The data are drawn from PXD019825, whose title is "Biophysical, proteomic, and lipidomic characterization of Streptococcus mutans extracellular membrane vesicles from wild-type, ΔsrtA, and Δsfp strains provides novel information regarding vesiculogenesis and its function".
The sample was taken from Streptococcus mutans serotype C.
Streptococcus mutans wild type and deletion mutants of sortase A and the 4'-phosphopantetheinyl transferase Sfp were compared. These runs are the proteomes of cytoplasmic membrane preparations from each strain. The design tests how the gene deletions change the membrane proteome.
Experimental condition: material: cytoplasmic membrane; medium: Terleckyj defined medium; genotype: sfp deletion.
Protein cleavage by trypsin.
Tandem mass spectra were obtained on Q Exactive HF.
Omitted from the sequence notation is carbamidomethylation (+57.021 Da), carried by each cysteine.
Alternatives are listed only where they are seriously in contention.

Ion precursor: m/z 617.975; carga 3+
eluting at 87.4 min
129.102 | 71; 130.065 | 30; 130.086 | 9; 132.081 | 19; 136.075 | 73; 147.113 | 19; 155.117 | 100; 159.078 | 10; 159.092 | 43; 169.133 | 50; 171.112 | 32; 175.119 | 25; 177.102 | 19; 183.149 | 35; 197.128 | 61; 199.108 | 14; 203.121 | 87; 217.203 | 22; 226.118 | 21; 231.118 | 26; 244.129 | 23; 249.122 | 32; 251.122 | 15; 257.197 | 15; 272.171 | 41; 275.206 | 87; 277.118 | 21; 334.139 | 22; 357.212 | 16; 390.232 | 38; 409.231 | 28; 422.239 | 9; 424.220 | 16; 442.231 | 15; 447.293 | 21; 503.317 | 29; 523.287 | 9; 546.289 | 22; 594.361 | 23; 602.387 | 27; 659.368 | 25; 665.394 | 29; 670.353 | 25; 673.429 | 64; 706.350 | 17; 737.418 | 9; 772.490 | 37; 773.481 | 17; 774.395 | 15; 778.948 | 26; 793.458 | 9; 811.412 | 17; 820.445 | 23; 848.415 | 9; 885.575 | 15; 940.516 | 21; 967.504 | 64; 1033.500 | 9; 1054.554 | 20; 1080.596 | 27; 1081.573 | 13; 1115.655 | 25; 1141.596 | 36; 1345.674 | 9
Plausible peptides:
- VMFEGFSNFQAFATKK	almost certain, 99%
Modified residues: none
Chemical formula: C87H126N20O23S
Monoisotopic mass: 1850.9025 Da
Cleavages seen: 11 of 15
Order not fixed by the main ion series: V1-M2, F3-E4, G5-F6, A13-T14
Labelled peaks: 129.102 y1-H2O; 130.086 y1-NH3; 147.113 y1; 203.121 a2; 231.118 b2; 257.197 y2-H2O; 275.206 y2; 334.139 internal FEG; 447.293 y4; 594.361 y5; 665.394 y6; 793.458 y7; 811.412 y14 2+; 940.516 y8; 1054.554 y9; 1141.596 y10; 1345.674 y12
Further peaks fit a co-eluting peptide: VPVPTGSVTELVAVLDKK (3+, m/z 618.03): 197.128 b2; 390.232 y3; 503.317 y4; 602.387 y5; 737.418 b8; 772.490 y7; 885.575 y8; 967.504 b10; 1080.596 b11